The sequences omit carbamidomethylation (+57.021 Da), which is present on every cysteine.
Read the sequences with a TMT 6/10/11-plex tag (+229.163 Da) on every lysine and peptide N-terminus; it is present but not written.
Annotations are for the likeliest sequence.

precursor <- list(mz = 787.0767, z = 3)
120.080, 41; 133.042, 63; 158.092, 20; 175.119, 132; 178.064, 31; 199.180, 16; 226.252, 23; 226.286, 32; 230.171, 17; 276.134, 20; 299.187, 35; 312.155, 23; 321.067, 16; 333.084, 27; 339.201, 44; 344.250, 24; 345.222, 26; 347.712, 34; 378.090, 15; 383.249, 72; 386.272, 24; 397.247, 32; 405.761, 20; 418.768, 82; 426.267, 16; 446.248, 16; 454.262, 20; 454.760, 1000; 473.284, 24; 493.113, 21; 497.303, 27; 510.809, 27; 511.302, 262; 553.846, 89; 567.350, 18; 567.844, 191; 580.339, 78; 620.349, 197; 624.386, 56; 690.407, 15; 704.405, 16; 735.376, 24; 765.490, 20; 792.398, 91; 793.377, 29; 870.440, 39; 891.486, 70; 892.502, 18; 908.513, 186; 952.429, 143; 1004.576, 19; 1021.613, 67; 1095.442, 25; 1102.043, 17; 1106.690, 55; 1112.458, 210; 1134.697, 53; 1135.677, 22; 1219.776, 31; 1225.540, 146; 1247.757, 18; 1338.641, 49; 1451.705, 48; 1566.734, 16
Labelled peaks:
mz,ion
175.12,y1 +R
345.22,y3 +AV
473.28,y4 +Q
620.35,y5 +F
735.38,y6 +D
792.40,y7 +G
952.43,y8 +C
1112.46,y9 +C
1225.54,y10 +L
1451.71,y12 +LL
1566.73,y13 +D
386.27,b1 +R
299.19,b4 2+ +GPG
347.71,b5 2+ +P
397.25,b6 2+ +V
908.51,b7 +D
454.76,b7 2+
511.30,b8 2+ +L
567.84,b9 2+ +L
1247.76,b10 +L
624.39,b10 2+
704.41,b11 2+ +C
870.44,b14 2+ +CGD
158.09,y1-NH3
1095.44,y9-NH3
426.27,b2-NH3
580.34,b4-NH3
339.20,b5-NH3 2+
891.49,b7-NH3
446.25,b7-NH3 2+
1004.58,b8-NH3
1219.78,a10
276.13,int FQ
312.16,int PVD
321.07,int CC
333.08,int CGD
378.09,int CCG
493.11,int CCGD
120.08,imm F
133.04,imm C(cam)
230.17,cleaved tag
Assignment: RGPGPVDLLLCCGDFQAVR [99%]
Modified residues: only the fixed ones | Theoretical neutral mass: 2358.2139 Da | Precursor error: -2.4 ppm | Backbone bonds with an ion: 15 of 18 | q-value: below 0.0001 | Protein's organism: Homo sapiens | Order not fixed by the main ion series: G2-G4, A17-V18

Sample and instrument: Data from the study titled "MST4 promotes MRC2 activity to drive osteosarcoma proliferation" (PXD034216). The sample was sourced from Homo sapiens. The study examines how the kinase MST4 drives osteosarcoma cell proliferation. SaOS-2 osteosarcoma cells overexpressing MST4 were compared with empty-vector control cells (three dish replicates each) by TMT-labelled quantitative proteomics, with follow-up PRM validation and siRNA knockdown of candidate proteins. Cleaved with trypsin. Fragment spectra were generated by HCD and measured on Orbitrap Fusion.